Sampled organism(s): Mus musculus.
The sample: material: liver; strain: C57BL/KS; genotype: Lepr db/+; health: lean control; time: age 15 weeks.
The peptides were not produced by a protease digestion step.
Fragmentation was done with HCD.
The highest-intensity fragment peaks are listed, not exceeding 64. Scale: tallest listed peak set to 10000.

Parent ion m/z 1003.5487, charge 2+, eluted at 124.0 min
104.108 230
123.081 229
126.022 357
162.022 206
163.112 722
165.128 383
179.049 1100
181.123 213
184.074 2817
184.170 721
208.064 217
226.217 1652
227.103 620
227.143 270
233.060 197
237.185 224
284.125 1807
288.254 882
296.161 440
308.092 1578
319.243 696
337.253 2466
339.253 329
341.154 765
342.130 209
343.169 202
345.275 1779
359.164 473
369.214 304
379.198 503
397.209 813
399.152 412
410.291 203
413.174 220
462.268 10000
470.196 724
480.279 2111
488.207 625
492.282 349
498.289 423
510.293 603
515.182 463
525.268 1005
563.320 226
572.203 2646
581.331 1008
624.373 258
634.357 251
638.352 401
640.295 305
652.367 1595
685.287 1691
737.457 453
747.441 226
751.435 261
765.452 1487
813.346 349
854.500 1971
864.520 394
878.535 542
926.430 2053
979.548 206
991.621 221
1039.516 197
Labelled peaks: b3 +GEP (284.125), b4 +L (397.209), b5 +I (510.293), b6 +A (581.331), b7 +A (652.367), b8 +I (765.452), b4-H2O (379.198), b5-H2O (492.282), b6-H2O (563.320), b7-H2O (634.357), b8-H2O (747.441), a4 (369.214), a7 (624.373), a8 (737.457)
Proposed peptides:
#1 GEPLIAAIQDFLTGAYLLT, fairly confident, 90%
Molecular formula: C94H148N20O28; Theoretical neutral mass: 2005.0772 Da; Precursor mass error: +2.8 ppm; Intensity explained: 17%; Cleavages seen: 6 of 18; Measured neutral mass: 2005.083 Da